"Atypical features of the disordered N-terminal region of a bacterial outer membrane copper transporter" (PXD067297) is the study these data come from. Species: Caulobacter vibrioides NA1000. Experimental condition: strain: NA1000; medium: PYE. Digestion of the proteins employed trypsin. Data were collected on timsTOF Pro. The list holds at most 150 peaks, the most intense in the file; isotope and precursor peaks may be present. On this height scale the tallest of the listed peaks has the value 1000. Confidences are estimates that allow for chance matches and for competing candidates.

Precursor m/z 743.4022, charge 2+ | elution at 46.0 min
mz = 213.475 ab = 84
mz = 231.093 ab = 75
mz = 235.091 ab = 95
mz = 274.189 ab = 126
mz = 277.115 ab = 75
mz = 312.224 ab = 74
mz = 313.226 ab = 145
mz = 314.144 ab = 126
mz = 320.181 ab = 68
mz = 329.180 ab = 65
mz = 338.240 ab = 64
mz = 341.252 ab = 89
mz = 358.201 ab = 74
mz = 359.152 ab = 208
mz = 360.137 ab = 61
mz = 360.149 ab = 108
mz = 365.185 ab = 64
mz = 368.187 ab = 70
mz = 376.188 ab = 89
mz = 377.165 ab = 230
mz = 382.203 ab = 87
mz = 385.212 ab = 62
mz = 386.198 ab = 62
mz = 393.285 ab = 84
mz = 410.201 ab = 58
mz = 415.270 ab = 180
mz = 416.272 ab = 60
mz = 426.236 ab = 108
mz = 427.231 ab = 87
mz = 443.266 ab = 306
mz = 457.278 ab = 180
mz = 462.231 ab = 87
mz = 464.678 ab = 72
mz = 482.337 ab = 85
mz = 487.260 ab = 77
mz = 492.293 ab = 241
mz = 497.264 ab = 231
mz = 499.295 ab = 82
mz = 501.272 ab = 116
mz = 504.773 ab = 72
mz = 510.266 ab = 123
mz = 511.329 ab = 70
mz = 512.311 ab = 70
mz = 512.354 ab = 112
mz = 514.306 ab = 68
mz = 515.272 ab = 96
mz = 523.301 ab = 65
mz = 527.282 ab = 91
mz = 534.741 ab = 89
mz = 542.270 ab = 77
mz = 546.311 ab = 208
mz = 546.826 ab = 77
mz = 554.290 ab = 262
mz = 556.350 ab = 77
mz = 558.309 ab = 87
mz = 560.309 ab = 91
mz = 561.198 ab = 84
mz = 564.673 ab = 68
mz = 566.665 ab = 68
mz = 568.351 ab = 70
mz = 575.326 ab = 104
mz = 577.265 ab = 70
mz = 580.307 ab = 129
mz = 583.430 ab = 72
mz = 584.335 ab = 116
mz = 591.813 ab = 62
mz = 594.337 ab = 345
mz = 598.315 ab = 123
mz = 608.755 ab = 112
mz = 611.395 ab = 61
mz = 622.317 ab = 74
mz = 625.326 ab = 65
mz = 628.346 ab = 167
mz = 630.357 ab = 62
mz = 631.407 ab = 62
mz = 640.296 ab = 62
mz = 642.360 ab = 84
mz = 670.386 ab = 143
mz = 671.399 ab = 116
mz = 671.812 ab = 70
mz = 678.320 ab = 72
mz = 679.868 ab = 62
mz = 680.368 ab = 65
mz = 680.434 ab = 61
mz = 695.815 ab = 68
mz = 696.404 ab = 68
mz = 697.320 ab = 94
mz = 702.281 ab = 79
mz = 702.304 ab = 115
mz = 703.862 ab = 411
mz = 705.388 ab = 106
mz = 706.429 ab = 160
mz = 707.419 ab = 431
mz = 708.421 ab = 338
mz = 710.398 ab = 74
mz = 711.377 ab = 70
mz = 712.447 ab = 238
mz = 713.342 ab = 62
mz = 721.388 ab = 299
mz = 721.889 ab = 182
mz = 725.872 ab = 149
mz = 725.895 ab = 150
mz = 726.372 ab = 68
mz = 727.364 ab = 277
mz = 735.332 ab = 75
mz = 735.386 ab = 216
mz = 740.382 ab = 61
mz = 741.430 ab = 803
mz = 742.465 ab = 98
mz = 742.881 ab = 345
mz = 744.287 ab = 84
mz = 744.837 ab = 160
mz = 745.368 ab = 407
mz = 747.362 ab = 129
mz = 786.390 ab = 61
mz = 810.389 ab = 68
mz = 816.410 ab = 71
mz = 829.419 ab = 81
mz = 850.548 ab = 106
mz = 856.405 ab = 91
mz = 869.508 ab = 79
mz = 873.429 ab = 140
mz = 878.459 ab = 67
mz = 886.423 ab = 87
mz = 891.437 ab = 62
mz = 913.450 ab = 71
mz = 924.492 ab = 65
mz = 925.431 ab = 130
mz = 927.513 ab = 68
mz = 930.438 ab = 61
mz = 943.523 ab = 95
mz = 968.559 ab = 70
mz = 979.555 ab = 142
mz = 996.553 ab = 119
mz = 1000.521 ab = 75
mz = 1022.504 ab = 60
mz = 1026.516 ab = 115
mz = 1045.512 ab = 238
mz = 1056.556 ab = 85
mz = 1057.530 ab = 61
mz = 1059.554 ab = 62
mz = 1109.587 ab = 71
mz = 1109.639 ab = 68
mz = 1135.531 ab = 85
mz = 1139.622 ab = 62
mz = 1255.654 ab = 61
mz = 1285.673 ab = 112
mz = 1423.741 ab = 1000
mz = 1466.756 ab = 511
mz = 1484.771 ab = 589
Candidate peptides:
* IVVMLGGAPASIQTE, 0.99
Chemical formula: C65H112N16O21S
Calculated mass: 1484.7909 Da
Share of listed intensity explained: 19%
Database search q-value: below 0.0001
Species: Caulobacter vibrioides
Precursor neutral mass: 1484.790 Da
Order not fixed by the main ion series: I1-V3, P9-S11, Q13-E15
Labelled peaks: [(231.093, "y2-H2O"), (312.224, "b3"), (359.152, "y3-H2O"), (360.137, "y3-NH3"), (377.165, "y3"), (415.270, "a4"), (416.272, "a4 M+1"), (443.266, "b4"), (556.350, "b5"), (670.386, "b7"), (727.364, "y7-H2O"), (741.430, "b8"), (745.368, "y7"), (816.410, "y8"), (856.405, "y9-NH3"), (873.429, "y9"), (930.438, "y10"), (968.559, "a11"), (996.553, "b11"), (1026.516, "y11-NH3"), (1109.639, "b12")]